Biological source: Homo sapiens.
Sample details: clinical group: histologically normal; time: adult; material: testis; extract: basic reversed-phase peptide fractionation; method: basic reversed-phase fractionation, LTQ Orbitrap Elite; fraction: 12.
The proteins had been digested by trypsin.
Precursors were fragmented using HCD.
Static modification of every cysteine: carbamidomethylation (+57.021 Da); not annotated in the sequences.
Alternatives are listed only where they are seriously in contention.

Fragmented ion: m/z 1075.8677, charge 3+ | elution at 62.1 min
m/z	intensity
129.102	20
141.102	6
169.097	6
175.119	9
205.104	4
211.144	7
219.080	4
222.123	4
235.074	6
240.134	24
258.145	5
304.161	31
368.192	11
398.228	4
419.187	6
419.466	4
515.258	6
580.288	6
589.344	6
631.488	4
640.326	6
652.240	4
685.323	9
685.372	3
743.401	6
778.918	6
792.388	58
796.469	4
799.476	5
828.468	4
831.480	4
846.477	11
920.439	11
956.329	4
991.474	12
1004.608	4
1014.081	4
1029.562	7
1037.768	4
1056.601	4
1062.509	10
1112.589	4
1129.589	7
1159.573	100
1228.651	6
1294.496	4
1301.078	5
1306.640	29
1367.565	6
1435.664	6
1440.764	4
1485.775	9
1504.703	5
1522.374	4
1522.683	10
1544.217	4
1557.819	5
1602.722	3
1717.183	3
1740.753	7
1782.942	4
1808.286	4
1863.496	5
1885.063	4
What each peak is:
y1 +R: 175.12
y2 +E: 304.16
y3 +D: 419.19
y6 +PLY: 792.39
y7 +Q: 920.44
y8 +A: 991.47
y9 +A: 1062.51
y10 +P: 1159.57
y10++: 580.29
y11 +F: 1306.64
y12 +E: 1435.66
y13 +S: 1522.68
y15 +AM(ox): 1740.75
b2 +EK: 258.15
b7: 846.48
b9 +PI: 1056.60
b13: 1485.78
b13++: 743.40
b14++ +A: 778.92
y13-H2O: 1504.70
b2-H2O: 240.13
b3-H2O++: 169.10
b7-H2O: 828.47
b12-NH3++: 685.37
internal PL: 211.14
internal AM(ox): 219.08
internal M(ox)S: 235.07
internal PAAQ: 368.19
internal PLIQH: 589.34
internal PIDSQV: 640.33
Top hit: EKPLIQHPIDSQVAM(ox)SEFPAAQPLYDER
Conf.: 0.99
Mass error: +0.0 ppm
Share of listed intensity explained: 71%
Protein match: Protein diaphanous homolog 2 (DIAPH2, O60879)
Protein's organism: Homo sapiens
Observed mass: 3224.581 Da
Residues the ladder does not order: E1-K2, P3-H7, P8-I9, D10-V13, P23-Y25